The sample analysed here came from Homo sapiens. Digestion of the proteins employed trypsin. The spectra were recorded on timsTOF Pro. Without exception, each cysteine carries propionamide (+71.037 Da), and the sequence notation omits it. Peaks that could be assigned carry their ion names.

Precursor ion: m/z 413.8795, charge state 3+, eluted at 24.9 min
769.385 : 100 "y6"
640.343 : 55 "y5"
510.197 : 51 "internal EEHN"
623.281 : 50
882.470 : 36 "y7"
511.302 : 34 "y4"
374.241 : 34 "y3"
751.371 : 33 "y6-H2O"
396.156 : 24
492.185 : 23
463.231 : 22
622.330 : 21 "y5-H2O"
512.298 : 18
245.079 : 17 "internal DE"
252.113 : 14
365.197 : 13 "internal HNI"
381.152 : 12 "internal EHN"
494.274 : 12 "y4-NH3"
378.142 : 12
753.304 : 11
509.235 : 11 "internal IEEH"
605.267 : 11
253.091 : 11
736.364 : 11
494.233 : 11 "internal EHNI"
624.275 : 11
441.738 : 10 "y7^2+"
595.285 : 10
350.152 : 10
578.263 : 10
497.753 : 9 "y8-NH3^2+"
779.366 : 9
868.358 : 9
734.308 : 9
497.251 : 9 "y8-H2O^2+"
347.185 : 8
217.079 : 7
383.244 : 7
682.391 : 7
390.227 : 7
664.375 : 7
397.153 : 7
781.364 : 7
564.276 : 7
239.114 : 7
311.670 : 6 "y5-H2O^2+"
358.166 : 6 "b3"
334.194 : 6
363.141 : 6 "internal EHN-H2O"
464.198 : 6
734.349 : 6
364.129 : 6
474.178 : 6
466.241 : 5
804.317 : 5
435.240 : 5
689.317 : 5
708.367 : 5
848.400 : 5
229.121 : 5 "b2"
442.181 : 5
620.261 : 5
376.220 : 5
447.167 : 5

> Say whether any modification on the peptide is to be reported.
Negative.

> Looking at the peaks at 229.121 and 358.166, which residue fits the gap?
With a residue mass of 129.043, glutamate (E) matches the gap of 129.045.

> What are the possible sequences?
LDEIEEHNIK
Confidence: confident, 99%

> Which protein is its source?
Septin-2 (SEPTIN2, Q15019), residues 200 to 209.

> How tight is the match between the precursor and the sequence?
Error in ppm: +1.9 (calculated m/z 413.8787).

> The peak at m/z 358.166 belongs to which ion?
At m/z 358.166: b3, corresponding to the first 3 residues (LDE), charge 1+.

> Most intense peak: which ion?
Ion: y6. m/z: 769.385. Corresponds to the last 6 residues (EEHNIK), charge 1+.